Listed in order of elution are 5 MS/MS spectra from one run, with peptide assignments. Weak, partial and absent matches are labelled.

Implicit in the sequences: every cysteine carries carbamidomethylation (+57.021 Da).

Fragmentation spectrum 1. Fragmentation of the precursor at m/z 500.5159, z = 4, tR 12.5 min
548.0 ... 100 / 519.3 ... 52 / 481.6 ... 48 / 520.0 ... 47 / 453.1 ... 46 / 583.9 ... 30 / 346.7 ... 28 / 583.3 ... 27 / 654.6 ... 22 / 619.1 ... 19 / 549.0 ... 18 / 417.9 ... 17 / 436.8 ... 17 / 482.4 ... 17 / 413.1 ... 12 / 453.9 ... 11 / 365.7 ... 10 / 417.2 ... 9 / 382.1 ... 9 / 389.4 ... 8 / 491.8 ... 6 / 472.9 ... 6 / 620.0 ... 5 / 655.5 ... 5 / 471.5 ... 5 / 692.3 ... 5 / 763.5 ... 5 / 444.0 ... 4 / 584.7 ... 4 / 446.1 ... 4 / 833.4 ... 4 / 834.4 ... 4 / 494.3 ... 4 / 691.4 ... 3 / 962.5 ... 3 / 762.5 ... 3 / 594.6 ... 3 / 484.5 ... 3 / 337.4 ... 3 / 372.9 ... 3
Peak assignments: 548.0 (y10++) | 365.7 (y10+++) | 583.3 (y11++) | 389.4 (y11+++) | 619.1 (y12++) | 413.1 (y12+++) | 654.6 (y13++) | 436.8 (y13+++) | 519.3 (b5) | 691.4 (b7) | 762.5 (b8) | 382.1 (b8++) | 833.4 (b9) | 417.2 (b9++) | 453.1 (b10++) | 481.6 (b11++)
Top hit: VAHPNTAAAAGPVVRPCPGR picked at isotope +1
How sure: high, 85%

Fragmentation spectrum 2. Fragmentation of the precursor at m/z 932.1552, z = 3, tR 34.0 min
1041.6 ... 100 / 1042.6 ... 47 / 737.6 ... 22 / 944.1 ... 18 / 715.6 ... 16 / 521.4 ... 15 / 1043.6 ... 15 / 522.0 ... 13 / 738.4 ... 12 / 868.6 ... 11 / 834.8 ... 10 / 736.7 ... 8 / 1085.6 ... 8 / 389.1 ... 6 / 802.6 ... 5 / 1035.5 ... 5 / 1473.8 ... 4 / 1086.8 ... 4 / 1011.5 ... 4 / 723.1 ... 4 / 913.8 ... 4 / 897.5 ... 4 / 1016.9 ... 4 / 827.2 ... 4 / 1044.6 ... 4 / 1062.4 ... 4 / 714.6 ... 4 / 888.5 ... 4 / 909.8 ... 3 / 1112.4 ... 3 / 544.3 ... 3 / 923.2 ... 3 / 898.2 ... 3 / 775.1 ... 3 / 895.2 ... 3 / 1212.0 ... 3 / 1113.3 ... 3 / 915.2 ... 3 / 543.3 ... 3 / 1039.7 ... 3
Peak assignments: no assignments
Top hit: none found

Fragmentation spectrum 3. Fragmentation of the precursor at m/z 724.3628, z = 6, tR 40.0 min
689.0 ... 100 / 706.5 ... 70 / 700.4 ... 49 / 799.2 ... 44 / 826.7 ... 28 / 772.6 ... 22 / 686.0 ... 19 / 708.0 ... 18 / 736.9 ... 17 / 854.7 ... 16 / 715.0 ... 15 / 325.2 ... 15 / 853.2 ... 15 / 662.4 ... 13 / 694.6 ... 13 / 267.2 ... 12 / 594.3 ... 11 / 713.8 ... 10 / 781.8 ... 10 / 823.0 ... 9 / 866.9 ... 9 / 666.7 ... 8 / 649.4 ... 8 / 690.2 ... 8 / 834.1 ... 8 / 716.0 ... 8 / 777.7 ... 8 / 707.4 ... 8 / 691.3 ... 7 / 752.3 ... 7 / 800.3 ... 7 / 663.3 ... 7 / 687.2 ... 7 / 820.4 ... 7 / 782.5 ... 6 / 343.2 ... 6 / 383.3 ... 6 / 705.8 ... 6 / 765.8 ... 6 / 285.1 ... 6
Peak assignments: no assignments
Top hit: no confident match

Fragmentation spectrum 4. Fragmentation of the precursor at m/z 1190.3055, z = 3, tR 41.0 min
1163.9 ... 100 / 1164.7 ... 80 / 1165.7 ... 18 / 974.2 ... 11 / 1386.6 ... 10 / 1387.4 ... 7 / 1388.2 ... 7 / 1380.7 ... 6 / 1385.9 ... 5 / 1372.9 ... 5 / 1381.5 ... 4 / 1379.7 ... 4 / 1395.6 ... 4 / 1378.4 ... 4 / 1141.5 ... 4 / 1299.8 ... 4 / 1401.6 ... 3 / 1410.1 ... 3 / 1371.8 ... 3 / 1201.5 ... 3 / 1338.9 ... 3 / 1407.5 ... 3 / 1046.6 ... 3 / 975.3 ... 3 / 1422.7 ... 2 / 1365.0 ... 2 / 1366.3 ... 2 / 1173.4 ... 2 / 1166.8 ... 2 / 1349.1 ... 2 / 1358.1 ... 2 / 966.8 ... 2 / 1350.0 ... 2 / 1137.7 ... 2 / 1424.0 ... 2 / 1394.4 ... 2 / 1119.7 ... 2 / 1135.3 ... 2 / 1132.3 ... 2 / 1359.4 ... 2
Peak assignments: no assignments
Top hit: no reliable match

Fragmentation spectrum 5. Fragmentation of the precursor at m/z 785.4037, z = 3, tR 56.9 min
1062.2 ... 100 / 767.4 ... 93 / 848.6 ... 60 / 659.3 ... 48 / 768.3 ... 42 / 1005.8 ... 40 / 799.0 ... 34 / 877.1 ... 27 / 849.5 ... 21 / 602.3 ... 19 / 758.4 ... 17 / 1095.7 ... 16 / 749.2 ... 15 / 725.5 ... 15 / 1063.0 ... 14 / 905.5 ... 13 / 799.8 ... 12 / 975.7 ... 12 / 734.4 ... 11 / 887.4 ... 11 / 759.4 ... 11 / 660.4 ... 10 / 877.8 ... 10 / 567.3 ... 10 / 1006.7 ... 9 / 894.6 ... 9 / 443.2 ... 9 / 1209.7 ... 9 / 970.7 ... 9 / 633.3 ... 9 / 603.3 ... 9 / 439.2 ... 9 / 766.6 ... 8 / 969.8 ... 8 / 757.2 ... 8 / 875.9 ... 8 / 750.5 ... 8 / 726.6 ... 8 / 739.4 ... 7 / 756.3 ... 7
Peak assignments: no assignments
Top hit: no confident match

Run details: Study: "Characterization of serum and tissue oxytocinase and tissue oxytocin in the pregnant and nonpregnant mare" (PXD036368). Sample source (organism): Equus caballus. Protein digestion was performed with trypsin. MS used: Orbitrap Fusion. Expect fragment mass errors of up to 0.5 m/z.